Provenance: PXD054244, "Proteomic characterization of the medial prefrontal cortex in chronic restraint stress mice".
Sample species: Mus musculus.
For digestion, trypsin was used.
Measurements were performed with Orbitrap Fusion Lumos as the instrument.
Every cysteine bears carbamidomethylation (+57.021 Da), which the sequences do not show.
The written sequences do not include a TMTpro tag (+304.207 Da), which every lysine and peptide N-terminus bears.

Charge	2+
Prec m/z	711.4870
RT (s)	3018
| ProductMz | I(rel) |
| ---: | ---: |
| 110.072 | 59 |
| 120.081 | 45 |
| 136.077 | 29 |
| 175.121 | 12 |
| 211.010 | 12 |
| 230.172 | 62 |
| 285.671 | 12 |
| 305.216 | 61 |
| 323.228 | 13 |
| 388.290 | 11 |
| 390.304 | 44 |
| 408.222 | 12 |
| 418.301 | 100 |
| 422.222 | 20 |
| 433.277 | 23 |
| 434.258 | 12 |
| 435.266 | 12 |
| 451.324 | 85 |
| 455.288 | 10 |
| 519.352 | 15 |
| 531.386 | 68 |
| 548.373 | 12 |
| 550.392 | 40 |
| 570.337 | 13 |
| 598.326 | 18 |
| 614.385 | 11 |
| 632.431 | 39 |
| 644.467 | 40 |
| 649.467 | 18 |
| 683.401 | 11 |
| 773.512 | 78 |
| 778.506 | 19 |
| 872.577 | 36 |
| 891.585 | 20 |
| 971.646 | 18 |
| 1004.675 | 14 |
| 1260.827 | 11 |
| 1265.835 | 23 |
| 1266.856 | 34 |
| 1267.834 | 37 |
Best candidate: ILLEVVK
Conf.: 98%
Mods: only the fixed ones
Molecular formula: C55[13C]14H122N10[15N]4O16
Calculated mass: 1420.9514 Da
Share of listed intensity explained: 57%
Bond coverage: 6 of 6
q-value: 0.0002
Neutral mass: 1420.959 Da
Residues whose order the peaks leave open: none
Peak annotations: [(305.216, "intact tag"), (390.304, "a1"), (418.301, "b1"), (451.324, "y1"), (455.288, "internal LLEV"), (531.386, "b2"), (550.392, "y2"), (632.431, "y3-NH3"), (644.467, "b3"), (649.467, "y3"), (773.512, "b4"), (778.506, "y4"), (872.577, "b5"), (891.585, "y5"), (971.646, "b6"), (1004.675, "y6")]